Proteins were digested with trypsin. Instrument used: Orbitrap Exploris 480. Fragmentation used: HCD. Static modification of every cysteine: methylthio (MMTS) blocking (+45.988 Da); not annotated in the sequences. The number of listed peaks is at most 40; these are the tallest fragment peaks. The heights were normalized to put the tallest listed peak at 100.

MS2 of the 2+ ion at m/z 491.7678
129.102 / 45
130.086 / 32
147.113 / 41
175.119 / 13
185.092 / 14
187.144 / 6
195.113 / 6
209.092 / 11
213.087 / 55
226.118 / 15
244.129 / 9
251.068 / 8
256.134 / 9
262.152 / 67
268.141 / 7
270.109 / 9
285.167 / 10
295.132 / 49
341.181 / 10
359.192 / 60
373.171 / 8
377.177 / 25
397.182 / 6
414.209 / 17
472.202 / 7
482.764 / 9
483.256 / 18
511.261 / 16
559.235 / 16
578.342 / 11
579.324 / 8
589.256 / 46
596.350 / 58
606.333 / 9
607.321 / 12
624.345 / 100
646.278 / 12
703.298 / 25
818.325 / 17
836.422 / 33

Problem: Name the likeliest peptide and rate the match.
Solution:
* QREPLPDK - 98%

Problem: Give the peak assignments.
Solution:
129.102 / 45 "y1-H2O"
130.086 / 32 "y1-NH3"
147.113 / 41 "y1"
175.119 / 13 "?"
185.092 / 14 "internal PD-CO"
187.144 / 6 "?"
195.113 / 6 "?"
209.092 / 11 "?"
213.087 / 55 "internal PD"
226.118 / 15 "?"
244.129 / 9 "y2-H2O"
251.068 / 8 "?"
256.134 / 9 "b4^2"
262.152 / 67 "?"
268.141 / 7 "b2-NH3"
270.109 / 9 "?"
285.167 / 10 "b2"
295.132 / 49 "?"
341.181 / 10 "y3-H2O"
359.192 / 60 "y3"
373.171 / 8 "?"
377.177 / 25 "?"
397.182 / 6 "b3-NH3"
414.209 / 17 "b3"
472.202 / 7 "?"
482.764 / 9 "p-H2O^2"
483.256 / 18 "p-NH3^2"
511.261 / 16 "b4"
559.235 / 16 "?"
578.342 / 11 "?"
579.324 / 8 "?"
589.256 / 46 "?"
596.350 / 58 "a5"
606.333 / 9 "b5-H2O"
607.321 / 12 "b5-NH3"
624.345 / 100 "b5"
646.278 / 12 "?"
703.298 / 25 "?"
818.325 / 17 "?"
836.422 / 33 "b7"